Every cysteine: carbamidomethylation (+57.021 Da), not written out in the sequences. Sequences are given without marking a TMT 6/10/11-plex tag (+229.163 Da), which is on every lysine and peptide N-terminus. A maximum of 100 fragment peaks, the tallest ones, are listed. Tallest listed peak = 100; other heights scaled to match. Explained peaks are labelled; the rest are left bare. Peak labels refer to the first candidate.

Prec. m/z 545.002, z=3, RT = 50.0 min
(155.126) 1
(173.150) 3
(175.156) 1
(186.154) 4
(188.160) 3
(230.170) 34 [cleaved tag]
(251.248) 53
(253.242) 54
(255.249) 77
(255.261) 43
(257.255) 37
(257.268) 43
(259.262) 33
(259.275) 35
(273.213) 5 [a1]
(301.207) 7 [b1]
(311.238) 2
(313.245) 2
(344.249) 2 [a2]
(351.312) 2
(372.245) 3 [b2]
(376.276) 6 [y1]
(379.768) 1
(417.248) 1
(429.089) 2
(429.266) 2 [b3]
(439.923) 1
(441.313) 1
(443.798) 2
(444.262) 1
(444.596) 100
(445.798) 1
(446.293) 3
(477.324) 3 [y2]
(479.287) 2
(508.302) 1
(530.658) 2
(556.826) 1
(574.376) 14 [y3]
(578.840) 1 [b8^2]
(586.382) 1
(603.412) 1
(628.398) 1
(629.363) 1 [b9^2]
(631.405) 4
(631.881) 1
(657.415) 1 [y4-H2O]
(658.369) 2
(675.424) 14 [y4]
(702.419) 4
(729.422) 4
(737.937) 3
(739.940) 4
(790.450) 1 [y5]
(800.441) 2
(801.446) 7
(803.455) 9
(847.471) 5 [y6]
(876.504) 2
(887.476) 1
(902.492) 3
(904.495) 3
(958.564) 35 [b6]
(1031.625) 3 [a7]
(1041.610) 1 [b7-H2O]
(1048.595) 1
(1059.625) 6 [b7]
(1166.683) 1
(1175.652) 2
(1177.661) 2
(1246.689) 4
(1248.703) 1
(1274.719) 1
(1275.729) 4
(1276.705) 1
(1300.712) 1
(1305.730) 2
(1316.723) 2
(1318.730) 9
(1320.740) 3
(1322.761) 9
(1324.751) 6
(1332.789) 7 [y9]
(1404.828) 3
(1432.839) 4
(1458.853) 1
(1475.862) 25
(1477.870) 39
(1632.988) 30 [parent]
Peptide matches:
- AAGKGDTPTK	90%
Mods: only the fixed ones | Molecular formula: C63[13C]12H128N15[15N]3O21 | Monoisotopic mass: 1631.9815 Da | Explained intensity: 21% | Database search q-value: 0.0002 | Neutral mass: 1631.984 Da

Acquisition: The analysed material came from Cyprinodon variegatus. Sample details: run type: fraction series; material: liver; sex: male; TMT mix: 5 ethinyl estradiol 100 ng/L pools and 5 solvent control (DMSO) pools; time: 7 days exposure. The proteins had been digested by trypsin. The experiment used LTQ Orbitrap Elite as its mass spectrometer.